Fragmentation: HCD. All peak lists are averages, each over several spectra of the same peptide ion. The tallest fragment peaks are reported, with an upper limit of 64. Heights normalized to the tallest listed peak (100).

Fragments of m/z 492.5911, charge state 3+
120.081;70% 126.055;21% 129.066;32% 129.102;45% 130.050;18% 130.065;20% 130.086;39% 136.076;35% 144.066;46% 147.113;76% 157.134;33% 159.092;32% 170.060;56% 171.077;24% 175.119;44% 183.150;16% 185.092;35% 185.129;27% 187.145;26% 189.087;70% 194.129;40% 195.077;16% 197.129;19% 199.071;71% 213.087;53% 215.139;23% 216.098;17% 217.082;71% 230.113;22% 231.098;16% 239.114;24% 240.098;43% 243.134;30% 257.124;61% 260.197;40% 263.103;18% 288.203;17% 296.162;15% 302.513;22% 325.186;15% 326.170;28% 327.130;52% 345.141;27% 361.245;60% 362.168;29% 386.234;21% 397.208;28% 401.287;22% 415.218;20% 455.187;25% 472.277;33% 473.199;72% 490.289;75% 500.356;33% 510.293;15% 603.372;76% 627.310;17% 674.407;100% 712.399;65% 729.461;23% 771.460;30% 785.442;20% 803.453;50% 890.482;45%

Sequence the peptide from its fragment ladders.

The precursor appears at m/z 492.5911 with charge 3+; its neutral mass is 1474.751 Da.

The y series is read from the C-terminus and starts from water plus a proton (19.018):
y1 147.113: +128.095 = K
y2 260.197: +113.084 = L/I
y3 361.245: +101.048 = T
y4 490.289: +129.044 = E
y5 603.372: +113.083 = L/I
y6 674.407: +71.035 = A
y7 803.453: +129.046 = E
y8 890.482: +87.029 = S
What remains between the final y ion and the whole peptide (MH+)? 585.28 = an unread stretch

With a proton (1.007) as the starting point, the b ladder from the N-terminus reads:
b2 217.082: +216.075 = a mass that would fit C + L/I, or D + T, or E + S
b3 345.141: +128.059 = Q
b4 473.199: +128.058 = Q

Across the two ladders, b 473.199 to the complement of y 890.482: 113.09 = L/I

That gives {216.075}QQLSEALETLK; these steps do not settle the rest. L stands for leucine or isoleucine, which have the same mass.

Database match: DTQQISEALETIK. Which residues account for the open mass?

- DT: calculated 216.075, observed 216.075
The peptide's calculated mass is 1474.752 Da.

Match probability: 99%
Peak assignments: 147.11 = y1 +K; 260.20 = y2 +I; 361.25 = y3 +T; 490.29 = y4 +E; 603.37 = y5 +L; 674.41 = y6 +A; 803.45 = y7 +E; 890.48 = y8 +S; 217.08 = b2 +DT; 345.14 = b3 +Q; 473.20 = b4 +Q; 129.10 = y1-H2O; 130.09 = y1-NH3; 472.28 = y4-H2O; 785.44 = y7-H2O; 199.07 = b2-H2O; 327.13 = b3-H2O; 455.19 = b4-H2O; 189.09 = a2; 157.13 = internal AL-CO; 185.13 = internal AL; 187.15 = internal TI-CO; 197.13 = internal TI-H2O; 213.09 = internal ET-H2O; 215.14 = internal TI; 230.11 = internal TQ; 231.10 = internal ET; 243.13 = internal LE; 257.12 = internal QQ; 415.22 = internal ALET